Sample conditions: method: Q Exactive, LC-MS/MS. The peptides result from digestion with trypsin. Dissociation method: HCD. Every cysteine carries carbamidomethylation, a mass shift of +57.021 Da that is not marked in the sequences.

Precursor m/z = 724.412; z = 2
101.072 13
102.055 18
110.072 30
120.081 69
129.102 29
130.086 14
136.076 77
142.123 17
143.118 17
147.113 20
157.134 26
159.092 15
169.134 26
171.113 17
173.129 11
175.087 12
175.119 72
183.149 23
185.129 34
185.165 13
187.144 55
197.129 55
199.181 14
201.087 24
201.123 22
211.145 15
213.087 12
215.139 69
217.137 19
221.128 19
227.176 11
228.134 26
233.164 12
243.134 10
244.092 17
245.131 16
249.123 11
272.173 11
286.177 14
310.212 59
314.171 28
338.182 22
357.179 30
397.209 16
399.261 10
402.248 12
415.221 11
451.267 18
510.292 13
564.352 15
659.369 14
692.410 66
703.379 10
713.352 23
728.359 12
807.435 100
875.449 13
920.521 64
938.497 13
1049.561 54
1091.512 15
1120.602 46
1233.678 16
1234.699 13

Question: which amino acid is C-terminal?
Arginine (R)

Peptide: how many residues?
A total of 12 residues.

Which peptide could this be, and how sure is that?
LTLAELN(deam)QILYR
Est. probability: 0.98

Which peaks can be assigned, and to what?
imm(Q) 101.072 | imm(E) 102.055 | imm(Y) 136.076 | int(LA-CO) 157.134 | y1 175.119 | int(LA) 185.129 | a2 187.144 | b2-H2O 197.129 | int(IL-CO) 199.181 | int(AE) 201.087 | b2 215.139 | int(IL) 227.176 | int(EL) 243.134 | int(N(deam)Q) 244.092 | int(TLA) 286.177 | b3-H2O 310.212 | int(LAE) 314.171 | y2 338.182 | int(LN(deam)Q) 357.179 | b4 399.261 | int(TLAE) 415.221 | y3 451.267 | b5-H2O 510.292 | y4 564.352 | y5 692.410 | y6 807.435 | y7 920.521 | y8 1049.561 | y9 1120.602 | y10 1233.678

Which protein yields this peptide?
Glycogen debranching enzyme (AGL, P35573), residues 899 to 910.

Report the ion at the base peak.
m/z 807.435 is due to y6, that is, the last 6 residues (NQILYR), charge 1+.

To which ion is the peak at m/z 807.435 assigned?
The peak at m/z 807.435 is the ion y6, which here means the last 6 residues (NQILYR), charge 1+.

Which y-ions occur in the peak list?
y1, y2, y3, y4, y5, y6, y7, y8, y9 and y10.